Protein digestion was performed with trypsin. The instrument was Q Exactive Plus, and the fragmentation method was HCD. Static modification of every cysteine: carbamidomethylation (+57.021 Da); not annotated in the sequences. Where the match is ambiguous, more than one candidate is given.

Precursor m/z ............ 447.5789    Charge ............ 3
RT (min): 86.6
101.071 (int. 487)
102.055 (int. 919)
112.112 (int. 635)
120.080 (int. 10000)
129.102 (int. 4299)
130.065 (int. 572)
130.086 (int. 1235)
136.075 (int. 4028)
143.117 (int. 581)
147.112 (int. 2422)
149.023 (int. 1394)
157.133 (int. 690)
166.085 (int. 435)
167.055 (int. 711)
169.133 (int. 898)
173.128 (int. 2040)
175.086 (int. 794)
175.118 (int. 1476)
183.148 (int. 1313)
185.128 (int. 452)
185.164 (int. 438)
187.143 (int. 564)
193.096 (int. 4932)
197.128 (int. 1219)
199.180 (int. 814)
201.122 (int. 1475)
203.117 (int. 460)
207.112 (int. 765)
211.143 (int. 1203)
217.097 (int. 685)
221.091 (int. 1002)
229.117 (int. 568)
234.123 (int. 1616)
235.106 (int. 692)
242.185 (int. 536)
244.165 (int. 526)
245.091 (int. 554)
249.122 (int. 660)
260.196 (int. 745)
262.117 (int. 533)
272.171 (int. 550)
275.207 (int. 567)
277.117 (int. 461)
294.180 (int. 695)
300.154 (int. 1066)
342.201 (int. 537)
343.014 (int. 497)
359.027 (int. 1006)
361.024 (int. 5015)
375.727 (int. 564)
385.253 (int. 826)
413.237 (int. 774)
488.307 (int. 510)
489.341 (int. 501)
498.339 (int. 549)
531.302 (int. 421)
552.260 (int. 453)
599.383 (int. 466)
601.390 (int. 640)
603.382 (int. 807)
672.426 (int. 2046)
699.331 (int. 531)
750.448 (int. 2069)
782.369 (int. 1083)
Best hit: NFETVFNTLKK - 0.99
PTMs: none
Formula: C62H97N15O18
Monoisotopic mass: 1339.7136 Da
Error: +0.9 ppm
Matched intensity: 34%
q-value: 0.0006
Precursor neutral mass: 1339.715 Da
Assigned peaks: {"y1+": 147.112, "y2+": 275.207, "y4+": 489.341, "y5+": 603.382, "y6+": 750.448, "y6++": 375.727, "b2+": 262.117, "y1-H2O+": 129.102, "y1-NH3+": 130.086, "y9-H2O++": 531.302, "b2-NH3+": 245.091, "a2+": 234.123, "immonium E": 102.055, "immonium F": 120.080}